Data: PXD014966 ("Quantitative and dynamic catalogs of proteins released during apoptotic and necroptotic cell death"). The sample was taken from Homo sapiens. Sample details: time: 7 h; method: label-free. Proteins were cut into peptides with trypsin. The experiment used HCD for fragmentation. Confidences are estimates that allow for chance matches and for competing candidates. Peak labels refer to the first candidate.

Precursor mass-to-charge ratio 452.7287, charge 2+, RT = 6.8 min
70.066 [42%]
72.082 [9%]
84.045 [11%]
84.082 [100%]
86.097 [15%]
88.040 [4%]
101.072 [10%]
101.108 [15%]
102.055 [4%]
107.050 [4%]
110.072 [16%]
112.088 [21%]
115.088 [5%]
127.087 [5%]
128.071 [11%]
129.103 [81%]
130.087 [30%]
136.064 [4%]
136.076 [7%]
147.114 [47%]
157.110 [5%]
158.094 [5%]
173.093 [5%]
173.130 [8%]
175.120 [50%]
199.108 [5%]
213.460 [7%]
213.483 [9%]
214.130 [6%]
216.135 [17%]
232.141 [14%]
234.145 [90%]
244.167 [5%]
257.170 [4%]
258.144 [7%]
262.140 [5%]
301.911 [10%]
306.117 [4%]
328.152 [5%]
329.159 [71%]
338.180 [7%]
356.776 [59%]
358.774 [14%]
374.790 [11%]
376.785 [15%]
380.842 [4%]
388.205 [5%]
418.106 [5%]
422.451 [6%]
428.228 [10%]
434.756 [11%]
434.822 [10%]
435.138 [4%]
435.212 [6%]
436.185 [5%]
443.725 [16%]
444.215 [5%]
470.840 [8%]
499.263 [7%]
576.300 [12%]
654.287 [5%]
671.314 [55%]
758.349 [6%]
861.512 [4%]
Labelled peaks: 147.114 -> y1 +K; 234.145 -> y2 +S; 576.300 -> y6; 214.130 -> b2 +RG; 329.159 -> b3 +N[+0.9840]; 428.228 -> b4 +V; 499.263 -> b5 +A; 671.314 -> b7 +GD; 758.349 -> b8 +S; 129.103 -> y1-H2O; 130.087 -> y1-NH3; 216.135 -> y2-H2O; 654.287 -> b7-NH3; 443.725 -> precursor-H2O++; 444.215 -> precursor-NH3++; 72.082 -> V immonium; 84.082 -> K-NH3 immonium; 88.040 -> D immonium; 101.108 -> K immonium; 112.088 -> R-NH3 immonium
Candidate sequences:
  RGN[+0.9840]VAGDSK, probability 99%
Share of listed intensity explained: 57%
Measured neutral mass: 903.443 Da